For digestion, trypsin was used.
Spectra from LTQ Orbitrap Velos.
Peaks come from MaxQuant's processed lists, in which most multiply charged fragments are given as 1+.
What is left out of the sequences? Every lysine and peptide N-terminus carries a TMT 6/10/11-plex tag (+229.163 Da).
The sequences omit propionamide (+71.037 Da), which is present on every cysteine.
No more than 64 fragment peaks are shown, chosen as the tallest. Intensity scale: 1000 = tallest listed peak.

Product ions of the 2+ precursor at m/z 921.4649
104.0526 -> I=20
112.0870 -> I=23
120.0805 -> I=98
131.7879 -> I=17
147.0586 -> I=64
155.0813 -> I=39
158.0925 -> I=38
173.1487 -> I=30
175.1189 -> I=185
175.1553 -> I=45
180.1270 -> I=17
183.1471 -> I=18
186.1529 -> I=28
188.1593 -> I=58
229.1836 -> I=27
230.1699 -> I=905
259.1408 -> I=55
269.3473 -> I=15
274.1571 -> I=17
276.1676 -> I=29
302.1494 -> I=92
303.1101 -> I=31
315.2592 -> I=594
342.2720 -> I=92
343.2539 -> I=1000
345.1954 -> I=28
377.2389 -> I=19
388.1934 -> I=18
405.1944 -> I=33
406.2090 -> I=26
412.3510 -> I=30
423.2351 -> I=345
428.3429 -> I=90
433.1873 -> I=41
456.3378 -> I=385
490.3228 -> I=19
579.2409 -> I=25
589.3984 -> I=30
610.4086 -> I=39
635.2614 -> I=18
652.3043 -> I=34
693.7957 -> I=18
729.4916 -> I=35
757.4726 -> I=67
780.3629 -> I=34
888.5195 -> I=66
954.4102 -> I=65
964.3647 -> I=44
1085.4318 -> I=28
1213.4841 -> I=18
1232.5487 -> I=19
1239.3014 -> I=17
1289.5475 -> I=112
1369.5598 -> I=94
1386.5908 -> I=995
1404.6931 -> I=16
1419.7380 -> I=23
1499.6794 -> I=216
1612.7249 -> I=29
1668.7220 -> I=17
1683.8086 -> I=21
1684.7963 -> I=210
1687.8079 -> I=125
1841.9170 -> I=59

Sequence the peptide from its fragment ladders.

The 2+ precursor at m/z 921.4649 corresponds to a neutral mass of 1840.915 Da.

The y series is read from the C-terminus and starts from water plus a proton (19.018):
y1 175.1189: +156.1011 = R
y2 276.1676: +101.0487 = T
y3 423.2351: +147.0675 = F
y ion 652.3043: +229.0692 = possibly D + N (order not shown)
y ion 780.3629: +128.0586 = Q
y ion 954.4102: +174.0473 = C(+71.04)
y ion 1289.5475: +335.1373 = a gap of unknown composition
y ion 1386.5908: +97.0433 = P
y ion 1499.6794: +113.0886 = L/I
Delta (MH+ - last y): 342.24 = L/I with the terminal +229.16

b-ion ladder, read starting at the N-terminus, from a single proton (1.007):
b1 343.2539: +342.2466 = L/I with the terminal +229.16
b2 456.3378: +113.0839 = L/I
b4 610.4086: +154.0708 = possibly G + P (order not shown)
b5 757.4726: +147.0640 = F
b6 888.5195: +131.0469 = M

Given the precursor mass, the b ion at 610.4086 and the y ion at 1289.5475 break bonds that are 57.03 apart: G

These singly charged ions give only part of the sequence: LLPGFMCQ<gap 229.0692>FTR. I and L are not distinguished.

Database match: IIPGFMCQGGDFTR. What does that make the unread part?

229.0692 = GGD (calculated 229.070)
The whole peptide comes to 1840.917 Da, against 1840.915 measured.

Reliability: firm, 99%
Fragment matches:
175.1189	y1
276.1676	y2
423.2351	y3
652.3043	y6
780.3629	y7
954.4102	y8
1289.5475	y11
1386.5908	y12
693.7957	y12++
1499.6794	y13
343.2539	b1
456.3378	b2
610.4086	b4
757.4726	b5
888.5195	b6
158.0925	y1-NH3
259.1408	y2-NH3
406.2090	y3-NH3
1369.5598	y12-NH3
315.2592	a1
428.3429	a2
1841.9170	p
155.0813	int PG
302.1494	int PGF
303.1101	int CQ
433.1873	int PGFM
104.0526	immonium M
112.0870	immonium R-NH3
120.0805	immonium F
230.1699	intact tag